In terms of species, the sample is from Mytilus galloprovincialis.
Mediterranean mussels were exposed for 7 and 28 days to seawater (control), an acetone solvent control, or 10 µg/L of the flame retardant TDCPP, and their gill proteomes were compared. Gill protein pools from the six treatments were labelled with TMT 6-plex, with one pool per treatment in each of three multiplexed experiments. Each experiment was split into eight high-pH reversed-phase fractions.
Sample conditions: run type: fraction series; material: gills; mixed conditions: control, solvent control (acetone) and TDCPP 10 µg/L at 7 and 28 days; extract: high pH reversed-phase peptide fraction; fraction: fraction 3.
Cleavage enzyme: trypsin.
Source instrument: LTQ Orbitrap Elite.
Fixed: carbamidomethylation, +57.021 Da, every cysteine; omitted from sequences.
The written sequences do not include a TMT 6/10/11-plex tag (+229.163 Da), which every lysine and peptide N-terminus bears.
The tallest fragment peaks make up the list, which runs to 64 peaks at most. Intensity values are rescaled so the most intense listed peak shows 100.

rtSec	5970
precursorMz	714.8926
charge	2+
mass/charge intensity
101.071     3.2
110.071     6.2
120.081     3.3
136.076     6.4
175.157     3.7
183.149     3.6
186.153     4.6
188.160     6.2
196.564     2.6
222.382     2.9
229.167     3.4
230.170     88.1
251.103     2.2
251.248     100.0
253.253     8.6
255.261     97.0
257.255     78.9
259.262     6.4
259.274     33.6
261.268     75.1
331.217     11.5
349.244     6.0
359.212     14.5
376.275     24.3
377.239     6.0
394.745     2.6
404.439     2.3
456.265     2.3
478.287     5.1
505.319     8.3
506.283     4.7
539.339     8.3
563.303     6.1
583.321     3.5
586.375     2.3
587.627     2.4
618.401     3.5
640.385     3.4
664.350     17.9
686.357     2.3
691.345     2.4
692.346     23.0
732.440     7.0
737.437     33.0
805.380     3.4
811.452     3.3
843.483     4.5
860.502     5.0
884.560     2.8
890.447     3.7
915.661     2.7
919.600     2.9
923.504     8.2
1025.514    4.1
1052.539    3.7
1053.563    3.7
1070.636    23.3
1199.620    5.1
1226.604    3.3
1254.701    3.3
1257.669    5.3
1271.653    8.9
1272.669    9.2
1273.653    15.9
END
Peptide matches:
* FEGEPTYK (firm, 99%)
PTMs: only the fixed ones | Formula: C61[13C]8H103N11[15N]2O19 | Calculated monoisotopic mass: 1427.7702 Da | Precursor error: +0.3 ppm | Explained intensity: 29% | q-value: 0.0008 | Source protein: Uncharacterized protein (MGAL_10B021404, A0A8B6H4Z9) | Location: 128-135 | Residues the ladder does not order: none
Annotated peaks: 376.28 -> y1, 539.34 -> y2, 640.39 -> y3, 737.44 -> y4, 923.50 -> y6, 1052.54 -> y7, 377.24 -> b1, 506.28 -> b2, 563.30 -> b3, 692.35 -> b4, 890.45 -> b6, 349.24 -> a1, 478.29 -> a2, 664.35 -> a4, 120.08 -> imm F, 136.08 -> imm Y, 230.17 -> whole tag